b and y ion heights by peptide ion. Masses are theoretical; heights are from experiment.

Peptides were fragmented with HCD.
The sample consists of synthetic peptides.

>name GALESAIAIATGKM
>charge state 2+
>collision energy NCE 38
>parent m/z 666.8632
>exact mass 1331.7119
Ion m/z	RA	Ion
129.066	157	b(2)
150.058	66	y(1)
242.150	790	b(3)
278.153	422	y(2)
335.175	576	y(3)
371.193	142	b(4)
436.222	853	y(4)
458.225	60	b(5)
507.260	999	y(5)
529.262	177	b(6)
592.338	10	b(13)++
620.344	411	y(6)
638.352	34	y(13)++
642.346	57	b(7)
691.381	606	y(7)
713.383	55	b(8)
804.465	320	y(8)
875.502	182	y(9)
962.534	439	y(10)
1055.573	15	b(12)
1091.577	203	y(11)
1204.661	16	y(12)
//

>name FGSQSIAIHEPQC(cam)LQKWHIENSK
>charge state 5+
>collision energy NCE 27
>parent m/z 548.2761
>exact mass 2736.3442
Ion m/z	RA	Ion
147.113	121	y(1)
205.097	585	b(2)
292.129	123	b(3)
295.661	50	y(5)++
348.188	62	y(3)
364.190	36	y(6)++
420.188	60	b(4)
457.230	56	y(7)++
477.230	162	y(4)
507.220	105	b(5)
521.277	124	y(8)++
535.767	63	b(10)++
556.616	392	y(13)+++
585.307	134	y(9)++
590.314	182	y(5)
599.630	62	y(14)+++
641.849	135	y(10)++
645.316	667	y(15)+++
648.323	337	b(12)++
683.011	228	y(16)+++
706.690	975	y(17)+++
721.864	195	y(11)++
727.373	130	y(6)
728.338	322	b(13)++
744.385	315	y(18)+++
773.395	999	y(19)+++
816.081	178	y(20)+++
834.420	364	y(13)++
835.409	180	b(21)+++
898.941	104	y(14)++
913.453	92	y(7)
967.471	167	y(15)++
//

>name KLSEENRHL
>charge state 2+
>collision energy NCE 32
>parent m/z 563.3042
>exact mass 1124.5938
Ion m/z	RA	Ion
242.186	84	b(2)
269.161	39	y(2)
425.262	37	y(3)
442.715	92	y(7)++
497.757	95	b(8)++
499.257	62	y(8)++
539.305	115	y(4)
668.347	142	y(5)
797.390	126	y(6)
857.448	37	b(7)
884.422	999	y(7)
997.506	494	y(8)
//

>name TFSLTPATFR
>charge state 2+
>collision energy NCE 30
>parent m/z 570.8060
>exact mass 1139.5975
Ion m/z	RA	Ion
175.119	321	y(1)
249.123	273	b(2)
336.155	212	b(3)
520.282	46	y(9)++
591.325	999	y(5)
692.373	704	y(6)
805.457	113	y(7)
892.489	760	y(8)
966.493	133	b(9)
//

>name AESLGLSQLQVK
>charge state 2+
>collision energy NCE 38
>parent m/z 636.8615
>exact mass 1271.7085
Ion m/z	RA	Ion
147.113	637	y(1)
201.087	999	b(2)
246.181	167	y(2)
288.119	387	b(3)
374.240	239	y(3)
487.324	271	y(4)
615.382	76	y(5)
702.414	539	y(6)
815.499	177	y(7)
872.520	671	y(8)
985.604	120	y(9)
1072.636	193	y(10)
//

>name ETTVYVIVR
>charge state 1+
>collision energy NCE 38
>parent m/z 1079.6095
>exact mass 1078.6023
Ion m/z	RA	Ion
175.119	999	y(1)
231.098	95	b(2)
274.187	166	y(2)
332.145	551	b(3)
387.271	186	y(3)
431.214	529	b(4)
486.340	125	y(4)
594.277	334	b(5)
649.403	93	y(5)
693.345	107	b(6)
748.472	65	y(6)
849.519	63	y(7)
950.567	156	y(8)
//

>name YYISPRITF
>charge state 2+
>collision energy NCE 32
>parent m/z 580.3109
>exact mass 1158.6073
Ion m/z	RA	Ion
166.086	35	y(1)
267.134	12	y(2)
317.190	17	y(5)++
327.134	299	b(2)
440.218	16	b(3)
527.250	8	b(4)
536.319	13	y(4)
633.372	266	y(5)
720.404	672	y(6)
780.404	10	b(6)
833.488	999	y(7)
893.488	8	b(7)
994.536	14	b(8)
996.551	162	y(8)
//

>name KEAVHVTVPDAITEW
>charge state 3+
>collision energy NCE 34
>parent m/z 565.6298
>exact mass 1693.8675
Ion m/z	RA	Ion
205.097	999	y(1)
258.145	30	b(2)
283.158	38	b(5)++
329.182	22	b(3)
332.692	29	b(6)++
334.140	75	y(2)
383.216	87	b(7)++
428.250	63	b(4)
432.751	141	b(8)++
435.187	34	y(3)
538.790	420	b(10)++
548.271	26	y(4)
565.309	385	b(5)
574.309	702	b(11)++
630.851	78	b(12)++
664.378	168	b(6)
681.375	44	b(13)++
745.896	12	b(14)++
765.425	124	b(7)
831.388	7	y(7)
864.494	561	b(8)
961.547	18	b(9)
1076.573	79	b(10)
1147.611	281	b(11)
1260.695	26	b(12)
//

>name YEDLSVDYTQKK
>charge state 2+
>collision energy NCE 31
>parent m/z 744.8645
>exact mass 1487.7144
Ion m/z	RA	Ion
147.113	199	y(1)
275.208	98	y(2)
293.113	327	b(2)
408.140	999	b(3)
504.314	90	y(4)
541.298	94	y(9)++
598.812	253	y(10)++
667.377	228	y(5)
782.404	351	y(6)
881.473	357	y(7)
968.505	711	y(8)
1081.589	253	y(9)
1196.616	345	y(10)
//

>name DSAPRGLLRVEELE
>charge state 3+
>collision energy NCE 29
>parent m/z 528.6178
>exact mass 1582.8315
Ion m/z	RA	Ion
148.060	330	y(1)
203.066	21	b(2)
261.145	41	y(2)
274.103	2	b(3)
483.778	13	b(9)++
533.312	6	b(10)++
597.833	65	b(11)++
655.875	70	y(11)++
662.354	999	b(12)++
691.394	87	y(12)++
718.896	676	b(13)++
734.910	14	y(13)++
887.483	3	y(7)
//

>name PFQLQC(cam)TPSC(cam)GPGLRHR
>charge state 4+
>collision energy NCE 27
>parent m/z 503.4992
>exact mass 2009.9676
Ion m/z	RA	Ion
175.119	36	y(1)
245.128	19	b(2)
373.187	90	b(3)
379.530	96	y(10)+++
396.733	10	y(7)++
413.212	10	y(11)+++
466.556	4	y(12)+++
476.748	99	y(8)++
486.271	80	b(4)
520.264	78	y(9)++
568.791	999	y(10)++
614.330	68	b(5)
619.315	76	y(11)++
699.330	93	y(12)++
774.360	26	b(6)
875.408	7	b(7)
//

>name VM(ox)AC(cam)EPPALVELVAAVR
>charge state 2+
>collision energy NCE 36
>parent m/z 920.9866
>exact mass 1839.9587
Ion m/z	RA	Ion
175.119	66	y(1)
247.111	336	b(2)
274.187	24	y(2)
318.148	191	b(3)
345.224	27	y(3)
416.262	82	y(4)
478.179	38	b(4)
515.330	53	y(5)
569.353	39	y(11)++
607.221	18	b(5)
617.880	270	y(12)++
628.414	100	y(6)
757.457	118	y(7)
856.525	126	y(8)
872.364	5	b(8)
969.609	97	y(9)
1040.646	87	y(10)
1137.699	269	y(11)
1234.752	999	y(12)
1363.794	116	y(13)
1523.825	49	y(14)
1594.862	90	y(15)
//

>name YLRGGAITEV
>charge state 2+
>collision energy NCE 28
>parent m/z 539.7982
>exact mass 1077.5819
Ion m/z	RA	Ion
118.086	254	y(1)
247.129	131	y(2)
277.155	20	b(2)
348.177	186	y(3)
366.214	93	b(7)++
416.737	209	b(8)++
433.256	37	b(3)
481.259	128	b(9)++
547.299	32	b(5)
618.336	277	b(6)
731.420	999	b(7)
802.442	55	y(8)
832.468	874	b(8)
961.510	715	b(9)
//

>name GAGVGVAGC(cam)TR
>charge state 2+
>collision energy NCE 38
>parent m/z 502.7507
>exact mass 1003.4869
Ion m/z	RA	Ion
129.066	93	b(2)
175.119	75	y(1)
186.087	241	b(3)
276.167	24	y(2)
282.632	4	y(5)++
285.156	48	b(4)
342.177	31	b(5)
436.197	15	y(3)
441.246	4	b(6)
493.219	201	y(4)
564.256	531	y(5)
663.324	153	y(6)
720.346	999	y(7)
819.414	31	y(8)
876.436	67	y(9)
//